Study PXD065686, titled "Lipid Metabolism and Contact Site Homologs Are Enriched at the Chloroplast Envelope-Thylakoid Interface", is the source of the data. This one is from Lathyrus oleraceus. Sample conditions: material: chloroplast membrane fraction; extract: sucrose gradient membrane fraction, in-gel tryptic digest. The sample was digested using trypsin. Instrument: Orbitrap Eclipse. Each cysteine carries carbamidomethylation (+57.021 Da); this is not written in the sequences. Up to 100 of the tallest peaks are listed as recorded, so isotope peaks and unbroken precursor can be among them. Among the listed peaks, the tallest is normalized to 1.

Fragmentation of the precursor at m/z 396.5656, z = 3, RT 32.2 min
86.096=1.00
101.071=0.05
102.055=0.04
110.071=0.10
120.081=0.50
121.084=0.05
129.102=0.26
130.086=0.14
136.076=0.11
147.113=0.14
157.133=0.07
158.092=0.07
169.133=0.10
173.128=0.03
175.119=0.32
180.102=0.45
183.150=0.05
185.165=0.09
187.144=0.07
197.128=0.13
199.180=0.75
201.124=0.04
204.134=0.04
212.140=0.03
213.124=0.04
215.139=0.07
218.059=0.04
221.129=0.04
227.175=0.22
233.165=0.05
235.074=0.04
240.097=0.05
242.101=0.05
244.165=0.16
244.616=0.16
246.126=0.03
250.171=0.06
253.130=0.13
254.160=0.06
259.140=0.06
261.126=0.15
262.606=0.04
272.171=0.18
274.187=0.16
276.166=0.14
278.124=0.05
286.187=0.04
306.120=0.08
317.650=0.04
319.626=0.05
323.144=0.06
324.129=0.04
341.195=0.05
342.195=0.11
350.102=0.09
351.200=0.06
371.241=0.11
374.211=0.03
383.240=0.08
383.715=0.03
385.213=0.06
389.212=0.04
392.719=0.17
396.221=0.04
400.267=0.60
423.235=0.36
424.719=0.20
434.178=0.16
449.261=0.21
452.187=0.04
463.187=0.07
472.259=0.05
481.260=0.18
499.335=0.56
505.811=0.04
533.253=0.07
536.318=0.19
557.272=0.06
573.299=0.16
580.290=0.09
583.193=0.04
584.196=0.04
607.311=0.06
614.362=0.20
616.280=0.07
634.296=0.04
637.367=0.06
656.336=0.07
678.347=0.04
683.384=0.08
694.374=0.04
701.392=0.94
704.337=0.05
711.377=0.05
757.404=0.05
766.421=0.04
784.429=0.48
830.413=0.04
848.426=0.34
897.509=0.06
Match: ILLM[Oxidation]SDVPRK (prob. 0.99)
PTMs: oxidation on M4
Formula: C52H94N14O15S
Theoretical neutral mass: 1186.6744 Da
Precursor error: +0.5 ppm
Intensity explained: 56%
Backbone bonds with an ion: 7 of 9
Protein: RCK N-terminal domain-containing protein (KIW84_063574, A0A9D4W978)
Location: 328-337
Protein's organism: Pisum sativum
Neutral mass: 1186.675 Da
Explained peaks: 86.096 L/I immonium, 129.102 y1-H2O, 130.086 y1-NH3, 147.113 y1, 169.133 internal VP-CO, 197.128 internal VP, 199.180 a2, 227.175 b2, 235.074 internal M[Oxidation]S, 250.171 y4^2, 254.160 internal PR, 261.126 internal LM[Oxidation], 286.187 y2-NH3, 342.195 y6-H2O^2, 350.102 internal M[Oxidation]SD, 351.200 y6^2, 374.211 internal LLM[Oxidation], 383.240 y3-NH3, 392.719 y7-CH4SO^2, 400.267 y3, 424.719 y7^2, 449.261 y8-CH4SO^2, 463.187 internal LM[Oxidation]SD, 472.259 y8-H2O^2, 481.260 y8^2, 499.335 y4, 614.362 y5, 683.384 y6-H2O, 701.392 y6, 784.429 y7-CH4SO, 830.413 y7-H2O, 848.426 y7, 897.509 y8-CH4SO
Another precursor seems to contribute: EGHQVTLFTR, charge 3, m/z 396.54; its peaks: 175.119 y1, 276.166 y2, 324.129 b3, 423.235 y3, 452.187 b4, 536.318 y4, 637.367 y5